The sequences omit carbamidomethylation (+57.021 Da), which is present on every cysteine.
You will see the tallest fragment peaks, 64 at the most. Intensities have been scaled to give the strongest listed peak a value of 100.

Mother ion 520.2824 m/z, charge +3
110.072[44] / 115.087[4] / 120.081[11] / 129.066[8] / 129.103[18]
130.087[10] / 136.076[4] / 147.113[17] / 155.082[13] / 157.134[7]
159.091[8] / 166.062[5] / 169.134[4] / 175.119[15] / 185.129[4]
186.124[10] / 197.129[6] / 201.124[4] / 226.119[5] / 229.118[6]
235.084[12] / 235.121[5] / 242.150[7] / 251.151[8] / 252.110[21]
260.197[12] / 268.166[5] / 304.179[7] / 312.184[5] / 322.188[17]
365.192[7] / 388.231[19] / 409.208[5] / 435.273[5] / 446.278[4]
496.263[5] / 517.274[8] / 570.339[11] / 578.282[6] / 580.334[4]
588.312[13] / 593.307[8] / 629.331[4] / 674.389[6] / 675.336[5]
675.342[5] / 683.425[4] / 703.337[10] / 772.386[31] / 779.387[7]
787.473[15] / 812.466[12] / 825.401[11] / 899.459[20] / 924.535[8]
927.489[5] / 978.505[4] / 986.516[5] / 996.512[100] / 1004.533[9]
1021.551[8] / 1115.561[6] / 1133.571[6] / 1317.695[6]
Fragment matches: 175.119 y1, 388.231 y4, 517.274 y5, 588.312 y6, 703.337 y7, 899.459 y9, 996.512 y10, 1133.571 y11, 1317.695 y13, 129.066 b2, 242.150 b3, 978.505 y10-H2O, 1115.561 y11-H2O, 322.188 internal-AIH, 409.208 internal-PPVD, 435.273 internal-IAIH, 110.072 immonium H
Peptide candidates: {"GAIAIHPPVDAEGVGR": 0.99}
Modified residues: none | Chemical formula: C68H111N21O21 | Error: -0.6 ppm | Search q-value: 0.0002 | Protein's organism: Streptomyces rimosus | Order not fixed by the main ion series: G1-A2, A4-I5, P8-V9, G13-G15

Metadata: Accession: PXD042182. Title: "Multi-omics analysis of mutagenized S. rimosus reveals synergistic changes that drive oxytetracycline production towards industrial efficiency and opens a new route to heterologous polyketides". Source species: Streptomyces rimosus subsp. rimosus. Sample conditions: material: cells. Protease used: trypsin. MS used: Q Exactive HF. Processing: isotope clusters collapsed and converted to charge 1; other peaks left as measured.